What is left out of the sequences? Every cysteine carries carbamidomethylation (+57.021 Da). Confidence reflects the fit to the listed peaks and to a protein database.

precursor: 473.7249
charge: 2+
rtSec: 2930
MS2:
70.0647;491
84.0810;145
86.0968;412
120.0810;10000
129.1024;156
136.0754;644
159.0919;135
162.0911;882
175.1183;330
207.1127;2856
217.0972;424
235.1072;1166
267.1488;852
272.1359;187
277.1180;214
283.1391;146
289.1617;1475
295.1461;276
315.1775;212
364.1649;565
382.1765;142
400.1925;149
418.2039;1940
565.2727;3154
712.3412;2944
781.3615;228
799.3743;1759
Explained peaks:
F immonium	120.0810
y5	565.2727
y6	712.3412
a2	207.1127
y4	418.2039
y7	799.3743
y3	289.1617
b2	235.1072
int. FF-CO	267.1488
b3-H2O	364.1649
b2-H2O	217.0972
y1	175.1183
int. FF	295.1461
y7-H2O	781.3615
int. FE	277.1180
y3-NH3	272.1359
y7 2+	400.1925
y5 2+	283.1391
b3	382.1765
Top candidate: FSFFEGGR (very strong, 99%)
Modified residues: none
Elemental formula: C45H59N11O12
Error: +0.8 ppm
Intensity explained: 90%
Bonds covered: 6 of 7
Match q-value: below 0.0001
Protein: GH16 domain-containing protein (SMACR_04040, A0A8S8ZRT2)
Position in protein: 46-53
Species: Sordaria macrospora
Measured neutral mass: 945.435 Da
Order taken from the database: none

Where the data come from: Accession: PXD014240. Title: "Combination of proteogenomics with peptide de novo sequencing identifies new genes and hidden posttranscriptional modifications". Origin (species): Sordaria macrospora. Conditions of this sample: strain: R19027 (wild type); genotype: wild type; genome: PRJNA391581; material: mycelium; time: 7 days; medium: BMM liquid medium; method: trypsin digestion, pH 8. Enzyme: trypsin.